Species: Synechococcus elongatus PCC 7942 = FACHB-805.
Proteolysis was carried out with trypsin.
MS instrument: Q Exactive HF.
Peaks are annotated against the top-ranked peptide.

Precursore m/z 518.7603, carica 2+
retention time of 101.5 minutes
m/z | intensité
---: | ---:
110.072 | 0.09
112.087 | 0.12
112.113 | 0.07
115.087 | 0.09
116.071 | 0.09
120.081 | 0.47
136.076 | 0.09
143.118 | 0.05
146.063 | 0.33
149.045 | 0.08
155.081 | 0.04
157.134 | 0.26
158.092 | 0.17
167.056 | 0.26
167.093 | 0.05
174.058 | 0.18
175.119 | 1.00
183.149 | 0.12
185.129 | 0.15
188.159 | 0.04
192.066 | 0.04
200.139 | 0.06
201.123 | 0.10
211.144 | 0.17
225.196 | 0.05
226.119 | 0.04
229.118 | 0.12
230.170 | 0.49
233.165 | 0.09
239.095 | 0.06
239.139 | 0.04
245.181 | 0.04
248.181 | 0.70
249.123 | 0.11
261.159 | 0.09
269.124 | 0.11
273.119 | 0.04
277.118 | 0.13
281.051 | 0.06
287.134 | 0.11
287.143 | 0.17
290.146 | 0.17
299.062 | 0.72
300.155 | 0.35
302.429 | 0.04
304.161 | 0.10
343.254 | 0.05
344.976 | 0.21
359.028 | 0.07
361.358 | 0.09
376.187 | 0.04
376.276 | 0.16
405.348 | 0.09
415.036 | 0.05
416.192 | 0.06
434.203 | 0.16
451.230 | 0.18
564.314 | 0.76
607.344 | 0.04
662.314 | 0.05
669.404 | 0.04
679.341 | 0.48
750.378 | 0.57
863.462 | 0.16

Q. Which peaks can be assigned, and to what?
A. 175.119 = y(1)+, 304.161 = y(2)+, 451.230 = y(3)+, 564.314 = y(4)+, 679.341 = y(5)+, 750.378 = y(6)+, 863.462 = y(7)+, 174.058 = b(1)+, 287.143 = b(2)+, 158.092 = y(1)-NH3+, 287.134 = y(2)-NH3+, 434.203 = y(3)-NH3+, 662.314 = y(5)-NH3+, 146.063 = a(1)+, 157.134 = int. LA-CO, 185.129 = int. LA, 201.123 = int. DL-CO, 229.118 = int. DL, 233.165 = int. LF-CO, 249.123 = int. FE-CO, 261.159 = int. LF, 277.118 = int. FE, 300.155 = int. LAD, 376.187 = int. DLF, 112.087 = imm. R-NH3, 120.081 = imm. F

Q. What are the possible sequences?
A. [Acetyl]-MLADLFER
Confidence: 99%

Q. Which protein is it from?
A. Cell division topological specificity factor (minE, Q31PU2), residues 1 to 8.